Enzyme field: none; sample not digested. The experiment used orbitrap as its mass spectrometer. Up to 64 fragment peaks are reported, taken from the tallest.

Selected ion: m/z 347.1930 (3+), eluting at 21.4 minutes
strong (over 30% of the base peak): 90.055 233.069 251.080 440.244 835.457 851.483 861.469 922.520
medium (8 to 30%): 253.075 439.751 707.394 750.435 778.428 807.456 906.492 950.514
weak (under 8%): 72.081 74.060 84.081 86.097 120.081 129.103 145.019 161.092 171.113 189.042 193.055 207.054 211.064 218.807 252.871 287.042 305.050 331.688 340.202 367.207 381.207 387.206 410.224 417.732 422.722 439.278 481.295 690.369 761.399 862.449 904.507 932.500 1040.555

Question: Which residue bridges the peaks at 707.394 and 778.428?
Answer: The spacing comes out at 71.034. That corresponds to alanine (A), residue mass 71.037.

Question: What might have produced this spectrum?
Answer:
- APRRPEATAA | 0.99

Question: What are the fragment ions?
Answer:
mz,ion
90.055,y1
161.092,y2
481.295,b4
707.394,b6
778.428,b7
440.244,b8^2
950.514,b9
690.369,b6-17
761.399,b7-17
381.207,b7-17^2
861.469,b8-18
862.449,b8-17
932.500,b9-18
750.435,a7
922.520,a9
74.060,immonium T

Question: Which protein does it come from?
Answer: Type 2 DNA topoisomerase 6 subunit B-like (TOP6BL, Q8N6T0), residues 452 to 461.

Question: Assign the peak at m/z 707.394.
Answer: The peak at m/z 707.394 belongs to b6, i.e. the first 6 residues (APRRPE), charge 1+.